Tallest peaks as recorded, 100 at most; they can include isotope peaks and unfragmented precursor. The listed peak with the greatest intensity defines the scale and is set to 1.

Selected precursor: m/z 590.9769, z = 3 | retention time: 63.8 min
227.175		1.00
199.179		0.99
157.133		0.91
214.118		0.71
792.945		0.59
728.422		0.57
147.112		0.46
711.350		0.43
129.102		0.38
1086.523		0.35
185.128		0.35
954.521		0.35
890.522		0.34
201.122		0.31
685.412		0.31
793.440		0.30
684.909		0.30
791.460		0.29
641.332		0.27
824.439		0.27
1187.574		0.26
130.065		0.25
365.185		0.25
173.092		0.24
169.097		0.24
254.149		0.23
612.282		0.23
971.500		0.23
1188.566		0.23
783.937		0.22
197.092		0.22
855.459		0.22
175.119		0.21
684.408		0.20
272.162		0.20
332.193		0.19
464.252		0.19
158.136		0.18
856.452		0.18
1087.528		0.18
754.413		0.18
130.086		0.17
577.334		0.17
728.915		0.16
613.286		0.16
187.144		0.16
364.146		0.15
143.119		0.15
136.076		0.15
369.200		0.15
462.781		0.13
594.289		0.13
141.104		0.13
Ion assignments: b2 (214.118), y6 (711.350), y9 (1086.523), y7 (824.439), y10 (1187.574), VTA-H2O internal (254.149), y5 (612.282), y8 (971.500), b2-NH3 (197.092), y1 (175.119), VTA internal (272.162), y9 iso1 (1087.528), y5 iso1 (613.286), TDF internal (364.146), y3 (369.200), y10 2+ (594.289)
Peptide: VNVTAVTDFLVNEHGR (firm, 99%)
Precursor error: +1.6 ppm | Protein: Chromatin remodeling complex subunit (ASPBRDRAFT_193930, A0A1L9UU70) | Measured neutral mass: 1769.909 Da | Stretches of unproven order: V1-N2, V3-V6, N12-E13, H14-G15

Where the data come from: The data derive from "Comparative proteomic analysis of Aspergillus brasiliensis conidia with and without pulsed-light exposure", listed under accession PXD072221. This one is from Aspergillus brasiliensis CBS 101740. Recorded for this sample: strain: CBS 101740; material: conidia; treatment: untreated control; dose: 0 J/cm2. Proteolytic enzyme: trypsin. For these measurements the instrument was Q Exactive HF.